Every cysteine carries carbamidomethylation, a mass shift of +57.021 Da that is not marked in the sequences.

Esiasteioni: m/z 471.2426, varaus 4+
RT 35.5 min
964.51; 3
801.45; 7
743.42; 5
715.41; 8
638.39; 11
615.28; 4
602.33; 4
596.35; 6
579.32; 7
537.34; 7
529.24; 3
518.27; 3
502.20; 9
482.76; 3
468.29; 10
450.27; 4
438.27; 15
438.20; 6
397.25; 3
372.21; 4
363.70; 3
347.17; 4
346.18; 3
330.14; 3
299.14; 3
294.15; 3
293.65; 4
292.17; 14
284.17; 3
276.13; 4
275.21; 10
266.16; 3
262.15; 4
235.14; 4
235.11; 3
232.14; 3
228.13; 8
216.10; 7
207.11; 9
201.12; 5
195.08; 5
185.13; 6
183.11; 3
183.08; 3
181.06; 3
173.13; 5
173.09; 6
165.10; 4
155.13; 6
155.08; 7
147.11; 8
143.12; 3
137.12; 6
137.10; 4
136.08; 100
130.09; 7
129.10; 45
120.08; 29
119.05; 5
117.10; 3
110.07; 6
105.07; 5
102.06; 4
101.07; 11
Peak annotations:
y1 +K 147.11
y2 +K 275.21
y3 +Y 438.27
y4 +V 537.34
y5 +T 638.39
y6 +Y 801.45
y7 +Y 964.51
y7^2+ 482.76
y8^2+ +A 518.27
y1-H2O 129.10
y1-NH3 130.09
b4-NH3 502.20
b5-NH3 615.28
a1 101.07
imm Y 136.08
Suggested sequence: QM(ox)KDISQAYYTVYKK 0.99
Chemical formula: C85H132N20O26S
Intensity explained: 48%
Cleavages seen: 8 of 14
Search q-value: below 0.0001
Protein match: Annexin A3 (ANXA3, P12429)
Residues: 124-138
Measured neutral mass: 1880.941 Da
Residues the ladder does not order: Q1-Q7

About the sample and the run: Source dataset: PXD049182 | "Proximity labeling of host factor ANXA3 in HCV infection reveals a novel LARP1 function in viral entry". Sample details: organism: Homo sapiens; hepatitis C virus; strain: Huh7.5; material: cell lysate streptavidin pull-down; extract: biotinylated proteins, streptavidin enrichment, in-gel trypsin digest. enzyme=trypsin. Instrument: Q Exactive; fragmentation: HCD.